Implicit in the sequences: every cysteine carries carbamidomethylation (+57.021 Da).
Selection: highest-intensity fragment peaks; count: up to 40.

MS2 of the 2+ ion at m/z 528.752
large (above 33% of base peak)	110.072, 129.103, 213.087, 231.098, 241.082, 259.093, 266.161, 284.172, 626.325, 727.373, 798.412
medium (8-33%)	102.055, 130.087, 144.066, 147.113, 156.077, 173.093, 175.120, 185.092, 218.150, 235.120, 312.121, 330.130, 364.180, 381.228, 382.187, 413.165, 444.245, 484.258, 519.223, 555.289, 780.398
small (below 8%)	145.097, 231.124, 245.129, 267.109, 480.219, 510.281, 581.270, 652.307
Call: [Acetyl]-SEATAAAEHK
Assignment confidence: 85%
Mods: acetylation on the N-terminus; Elemental formula: C43H69N13O18; Calculated mass: 1055.4884 Da; Intensity explained: 75%; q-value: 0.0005; Source protein: Phosphoenolpyruvate carboxykinase, cytosolic [GTP] (PCK1, P35558); Position in protein: 462-471; Protein's organism: Homo sapiens; Precursor neutral mass: 1055.489 Da
Assigned peaks:
mz,ion
284.17,y2
231.10,a2
798.41,y8
110.07,immonium H
266.16,y2-H2O
259.09,b2
129.10,y1-H2O
241.08,b2-H2O
727.37,y7
626.33,y6
555.29,y5
147.11,y1
102.06,a1
330.13,b3
130.09,y1-NH3
312.12,b3-H2O
173.09,int. AT
780.40,y8-H2O
413.17,b4-H2O
267.11,int. EH
145.10,int. AT-CO

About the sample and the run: Organism: Homo sapiens. Recorded for this sample: run type: fraction series; material: kidney cortex biopsy, pooled; fraction: gel slice 11. Digestion was done with trypsin. The instrument was Q Exactive HF.